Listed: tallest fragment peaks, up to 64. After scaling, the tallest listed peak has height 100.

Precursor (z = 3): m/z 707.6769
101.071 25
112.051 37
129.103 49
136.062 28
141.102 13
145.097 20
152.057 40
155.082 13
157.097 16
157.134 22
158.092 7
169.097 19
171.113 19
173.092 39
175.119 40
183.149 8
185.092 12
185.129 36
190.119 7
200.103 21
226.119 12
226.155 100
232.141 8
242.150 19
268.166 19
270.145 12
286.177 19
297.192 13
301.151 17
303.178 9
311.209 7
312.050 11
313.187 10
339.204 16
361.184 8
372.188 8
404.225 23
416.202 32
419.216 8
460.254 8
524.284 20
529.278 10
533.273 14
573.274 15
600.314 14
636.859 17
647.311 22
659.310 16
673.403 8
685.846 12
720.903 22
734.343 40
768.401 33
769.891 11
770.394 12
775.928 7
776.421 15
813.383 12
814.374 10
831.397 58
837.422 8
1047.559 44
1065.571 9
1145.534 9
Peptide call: IATAQPAPKPIS[Phospho]PAAS[Phospho]VADR
Probability: 0.99
PTMs: phosphorylation on S12 and phosphorylation on S16
Precursor error: +1.0 ppm
Matched intensity: 33%
From protein: Chromodomain-helicase-DNA-binding protein 4 (crf7-1, Q7S7G9)
Neutral mass: 2120.009 Da
Order not shown by the fragments: I1-A2, A4-S16, A18-D19
What each peak is: 101.071 immonium Q, 157.134 a2, 158.092 y1-NH3, 175.119 y1, 185.129 b2, 268.166 b3-H2O, 286.177 b3, 297.192 internal APK, 301.151 internal TAQ, 339.204 b4-H2O, 361.184 y3, 372.188 internal ATAQ, 460.254 y4, 529.278 y5-H3PO4, 573.274 y11-H3PO4++, 600.314 y6-H3PO4, 685.846 y13-H3PO4++, 768.401 y8-H3PO4, 769.891 y15-H3PO4++, 770.394 y15-H3PO4++ isotope, 831.397 b16++, 1145.534 y11-H3PO4

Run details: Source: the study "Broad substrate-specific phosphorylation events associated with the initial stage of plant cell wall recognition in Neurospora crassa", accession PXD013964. The biological material was derived from Neurospora crassa. Recorded for this sample: strain: FGSC 2489; genotype: wild type; medium: Vogel's salts, pre-grown on 2% sucrose; treatment: D-galacturonic acid + L-rhamnose; dose: 1 mM each; time: 2 minute; extract: IMAC phosphopeptide enrichment. Digestion of the proteins employed trypsin. Spectra were acquired on Q Exactive.